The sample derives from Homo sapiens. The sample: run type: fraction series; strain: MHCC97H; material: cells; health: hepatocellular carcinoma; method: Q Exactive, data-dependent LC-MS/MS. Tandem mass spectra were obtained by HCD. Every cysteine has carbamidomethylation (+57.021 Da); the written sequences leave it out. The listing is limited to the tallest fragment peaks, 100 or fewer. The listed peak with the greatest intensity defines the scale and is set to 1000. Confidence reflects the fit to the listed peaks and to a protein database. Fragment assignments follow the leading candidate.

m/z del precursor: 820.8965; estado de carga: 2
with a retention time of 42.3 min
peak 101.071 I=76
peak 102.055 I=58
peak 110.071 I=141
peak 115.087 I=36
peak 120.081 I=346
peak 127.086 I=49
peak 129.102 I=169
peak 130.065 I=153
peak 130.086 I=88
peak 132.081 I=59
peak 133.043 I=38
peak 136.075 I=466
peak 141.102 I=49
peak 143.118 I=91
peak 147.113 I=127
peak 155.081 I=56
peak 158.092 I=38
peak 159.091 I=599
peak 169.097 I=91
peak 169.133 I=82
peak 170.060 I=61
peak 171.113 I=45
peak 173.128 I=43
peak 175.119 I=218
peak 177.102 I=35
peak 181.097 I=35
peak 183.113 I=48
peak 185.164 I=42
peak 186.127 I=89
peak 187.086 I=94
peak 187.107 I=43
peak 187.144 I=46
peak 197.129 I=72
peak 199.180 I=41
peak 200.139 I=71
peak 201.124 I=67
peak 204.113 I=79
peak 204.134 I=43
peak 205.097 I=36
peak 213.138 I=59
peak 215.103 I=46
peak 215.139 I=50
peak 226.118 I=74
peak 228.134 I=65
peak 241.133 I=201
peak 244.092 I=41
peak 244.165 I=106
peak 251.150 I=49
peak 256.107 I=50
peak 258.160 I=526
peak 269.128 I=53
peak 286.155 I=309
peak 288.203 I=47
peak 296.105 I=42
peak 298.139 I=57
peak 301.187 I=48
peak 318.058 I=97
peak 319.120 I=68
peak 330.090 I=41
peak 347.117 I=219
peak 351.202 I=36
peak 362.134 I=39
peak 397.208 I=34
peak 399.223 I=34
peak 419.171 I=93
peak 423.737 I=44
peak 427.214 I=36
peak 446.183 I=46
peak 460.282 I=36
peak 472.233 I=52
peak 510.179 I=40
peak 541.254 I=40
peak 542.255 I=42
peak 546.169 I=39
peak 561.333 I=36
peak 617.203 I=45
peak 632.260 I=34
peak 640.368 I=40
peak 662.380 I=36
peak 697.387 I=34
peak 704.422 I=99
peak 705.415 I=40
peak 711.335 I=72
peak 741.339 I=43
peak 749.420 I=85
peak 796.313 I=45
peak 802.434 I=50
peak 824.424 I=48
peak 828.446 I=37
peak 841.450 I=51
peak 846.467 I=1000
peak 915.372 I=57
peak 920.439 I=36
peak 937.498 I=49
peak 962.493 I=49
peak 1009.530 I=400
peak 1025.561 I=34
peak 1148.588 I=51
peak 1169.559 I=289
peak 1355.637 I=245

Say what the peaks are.
175.119	y1
288.203	y2
460.282	y4
561.333	y5
662.380	y6
749.420	y7
846.467	y8
423.737	y8²⁺
1009.530	y9
1169.559	y10
1355.637	y11
286.155	b2
472.233	b3
632.260	b4
158.092	y1-NH3
258.160	a2
187.144	int(TL-CO)
197.129	int(TL-H2O)
215.139	int(TL)
319.120	int(WC-CO)
347.117	int(WC)
446.183	int(VWC)
510.179	int(WCY)
133.043	imm(C(cam))
136.075	imm(Y)
159.091	imm(W)

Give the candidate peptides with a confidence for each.
WVWCYPSTTATLR
Estimated confidence: 99%
Other contenders: none found

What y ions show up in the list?
y1, y2, y4, y5, y6, y7, y8, y9, y10 and y11.

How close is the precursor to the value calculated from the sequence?
Error in ppm: -2.0 (calculated m/z 820.8981).

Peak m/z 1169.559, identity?
m/z 1169.559 = y10; the last 10 residues (CYPSTTATLR), charge 1+.